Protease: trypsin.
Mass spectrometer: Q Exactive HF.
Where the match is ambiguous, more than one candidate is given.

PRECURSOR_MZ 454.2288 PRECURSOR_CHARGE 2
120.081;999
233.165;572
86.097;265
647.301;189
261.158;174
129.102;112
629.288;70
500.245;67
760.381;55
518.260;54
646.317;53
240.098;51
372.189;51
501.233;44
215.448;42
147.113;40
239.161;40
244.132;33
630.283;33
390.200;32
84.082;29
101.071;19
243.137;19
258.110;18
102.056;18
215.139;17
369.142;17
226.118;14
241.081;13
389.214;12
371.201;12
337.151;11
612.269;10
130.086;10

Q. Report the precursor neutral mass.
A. 906.443 Da; that is (m/z − 1.00728) times 2.

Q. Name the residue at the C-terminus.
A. K, lysine.

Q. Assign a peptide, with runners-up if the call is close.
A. FLEQENK (99%)

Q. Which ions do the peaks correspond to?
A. y1 147.11 | y6 760.38 | b2 261.16 | b3 390.20 | b4 518.26 | b5 647.30 | y1-H2O 129.10 | y1-NH3 130.09 | y2-NH3 244.13 | b3-H2O 372.19 | b4-H2O 500.25 | b4-NH3 501.23 | b5-H2O 629.29 | a2 233.17 | internal-EQ-H2O 240.10 | internal-EQ 258.11 | Imm-K-NH3 84.08 | Imm-L/I 86.10 | Imm-Q 101.07 | Imm-E 102.06 | Imm-F 120.08

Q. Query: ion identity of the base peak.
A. The peak at m/z 120.081 comes from Imm-F, that is, the immonium ion of phenylalanine.

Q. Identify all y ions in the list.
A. y1 and y6.

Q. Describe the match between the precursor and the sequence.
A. The computed m/z is 454.2296; the error is therefore -1.8 ppm.

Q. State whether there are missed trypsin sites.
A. Missed sites: 0.